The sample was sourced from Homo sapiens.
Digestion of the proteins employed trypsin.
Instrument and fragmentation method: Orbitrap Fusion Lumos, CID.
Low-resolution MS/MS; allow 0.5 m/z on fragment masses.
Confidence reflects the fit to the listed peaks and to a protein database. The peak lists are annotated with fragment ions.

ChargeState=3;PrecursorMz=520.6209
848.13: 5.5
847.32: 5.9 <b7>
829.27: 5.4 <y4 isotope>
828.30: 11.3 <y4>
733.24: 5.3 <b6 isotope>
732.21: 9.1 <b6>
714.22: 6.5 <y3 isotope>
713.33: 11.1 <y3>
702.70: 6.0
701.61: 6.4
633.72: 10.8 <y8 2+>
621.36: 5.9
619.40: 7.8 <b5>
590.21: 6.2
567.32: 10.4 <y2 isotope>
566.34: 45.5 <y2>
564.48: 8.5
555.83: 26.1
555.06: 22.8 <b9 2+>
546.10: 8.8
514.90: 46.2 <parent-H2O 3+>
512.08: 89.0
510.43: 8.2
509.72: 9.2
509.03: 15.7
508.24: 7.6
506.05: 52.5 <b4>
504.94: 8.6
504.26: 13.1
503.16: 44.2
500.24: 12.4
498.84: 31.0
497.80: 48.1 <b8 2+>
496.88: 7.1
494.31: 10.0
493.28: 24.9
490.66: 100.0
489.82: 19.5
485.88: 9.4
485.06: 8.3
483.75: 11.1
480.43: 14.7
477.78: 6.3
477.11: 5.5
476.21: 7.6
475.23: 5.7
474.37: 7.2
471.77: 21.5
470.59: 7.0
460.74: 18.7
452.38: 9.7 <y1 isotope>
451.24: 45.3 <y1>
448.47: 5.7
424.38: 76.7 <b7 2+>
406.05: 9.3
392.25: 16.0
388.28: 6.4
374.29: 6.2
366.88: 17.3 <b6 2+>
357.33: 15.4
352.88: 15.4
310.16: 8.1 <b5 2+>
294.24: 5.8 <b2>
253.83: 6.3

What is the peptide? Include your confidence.
HRPDLIDFDK(+304.21)
Confidence: almost certain
Lower-ranked matches: none close

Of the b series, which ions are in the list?
b2, b4, b5, b6, b7, b8 and b9.

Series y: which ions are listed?
y1, y2, y3, y4 and y8.